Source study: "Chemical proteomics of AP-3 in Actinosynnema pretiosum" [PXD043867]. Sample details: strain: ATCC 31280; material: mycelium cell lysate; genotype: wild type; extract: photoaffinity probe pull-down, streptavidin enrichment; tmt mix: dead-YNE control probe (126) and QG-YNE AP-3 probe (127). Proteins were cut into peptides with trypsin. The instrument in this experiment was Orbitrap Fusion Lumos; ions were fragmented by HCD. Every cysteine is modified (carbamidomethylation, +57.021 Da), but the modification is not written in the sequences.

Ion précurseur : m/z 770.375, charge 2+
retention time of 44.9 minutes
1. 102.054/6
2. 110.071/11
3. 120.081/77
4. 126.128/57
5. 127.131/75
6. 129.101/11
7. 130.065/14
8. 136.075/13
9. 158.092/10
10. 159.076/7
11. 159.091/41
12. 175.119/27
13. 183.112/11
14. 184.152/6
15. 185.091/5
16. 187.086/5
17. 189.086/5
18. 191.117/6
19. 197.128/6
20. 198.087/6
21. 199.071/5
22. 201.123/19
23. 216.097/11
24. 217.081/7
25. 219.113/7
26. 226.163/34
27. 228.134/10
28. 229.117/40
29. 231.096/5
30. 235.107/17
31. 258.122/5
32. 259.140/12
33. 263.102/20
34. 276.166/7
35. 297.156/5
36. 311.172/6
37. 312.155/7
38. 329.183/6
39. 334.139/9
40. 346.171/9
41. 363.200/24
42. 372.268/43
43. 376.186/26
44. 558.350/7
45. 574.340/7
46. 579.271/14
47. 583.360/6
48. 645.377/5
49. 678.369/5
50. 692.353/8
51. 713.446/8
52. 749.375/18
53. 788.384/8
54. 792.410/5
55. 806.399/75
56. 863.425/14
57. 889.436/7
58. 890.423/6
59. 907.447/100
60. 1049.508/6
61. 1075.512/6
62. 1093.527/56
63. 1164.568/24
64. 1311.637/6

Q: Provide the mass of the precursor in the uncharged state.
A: 1538.735 Da, where the mass equals 2 times (m/z − 1.00728).

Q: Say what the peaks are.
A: 175.119 -> y1 +R, 276.166 -> y2 +T, 363.200 -> y3 +S, 579.271 -> y5 +SE, 692.353 -> y6 +L, 749.375 -> y7 +G, 806.399 -> y8 +G, 907.447 -> y9 +T, 1093.527 -> y10 +W, 1164.568 -> y11 +A, 1311.637 -> y12 +F, 229.117 -> b2 +LD, 376.186 -> b3 +F, 158.092 -> y1-NH3, 259.140 -> y2-NH3, 346.171 -> y3-NH3, 788.384 -> y8-H2O, 889.436 -> y9-H2O, 890.423 -> y9-NH3, 1075.512 -> y10-H2O, 201.123 -> a2, 159.076 -> internal TG, 189.086 -> internal ST, 191.117 -> internal FA-CO, 198.087 -> internal TGG-H2O, 199.071 -> internal SE-H2O, 216.097 -> internal TGG, 217.081 -> internal SE, 219.113 -> internal FA, 228.134 -> internal GGL, 235.107 -> internal DF-CO, 258.122 -> internal AW, 263.102 -> internal DF, 329.183 -> internal TGGL, 334.139 -> internal DFA, 102.054 -> immonium E, 120.081 -> immonium F, 159.091 -> immonium W

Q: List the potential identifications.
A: LDFAWTGGLSESTR
Est. probability: 99%

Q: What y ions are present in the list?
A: y1, y2, y3, y5, y6, y7, y8, y9, y10, y11 and y12.